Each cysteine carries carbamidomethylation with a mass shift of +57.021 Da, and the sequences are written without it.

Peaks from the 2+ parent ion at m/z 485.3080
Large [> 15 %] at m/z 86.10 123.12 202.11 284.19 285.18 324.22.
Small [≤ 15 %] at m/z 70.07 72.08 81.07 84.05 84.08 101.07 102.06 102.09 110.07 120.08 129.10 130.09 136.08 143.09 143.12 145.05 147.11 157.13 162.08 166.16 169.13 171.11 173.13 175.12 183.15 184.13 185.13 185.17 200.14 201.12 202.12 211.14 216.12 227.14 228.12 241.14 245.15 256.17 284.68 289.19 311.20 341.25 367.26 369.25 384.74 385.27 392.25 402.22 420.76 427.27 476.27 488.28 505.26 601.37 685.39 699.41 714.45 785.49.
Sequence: LAALLGAAAAK
Match confidence: confident, 99%
Competing matches: none
Calculated mass: 968.6019 Da; Precursor error: -0.4 ppm; Bonds covered: 6 of 10; From protein: Band 7 domain-containing protein (Esi_0045_0066, D7G1I4); Residues: 451-461; Neutral mass: 968.601 Da; Stretches of unproven order: L1-A2, G6-A8
Assignments: 147.11 y(1) +K, 289.19 y(3) +AA, 488.28 y(6) +GAA, 601.37 y(7) +L, 714.45 y(8) +L, 785.49 y(9) +A, 185.13 b(2) +LA, 256.17 b(3) +A, 369.25 b(4) +L, 129.10 y(1)-H2O, 130.09 y(1)-NH3, 200.14 y(2)-H2O, 201.12 y(2)-NH3, 384.74 y(9)-NH3(2+), 157.13 a(2), 341.25 a(4), 84.08 imm. K-NH3, 86.10 imm. L/I

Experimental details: Species: Ectocarpus siliculosus. Conditions of this sample: strain: Ec32; material: histones from isolated nuclei; extract: acid-extracted histones, SDS-PAGE gel band, protease digest. Peptides were generated by digestion with trypsin. The peptide ions were fragmented by HCD; the mass spectrometer was Q Exactive HF-X.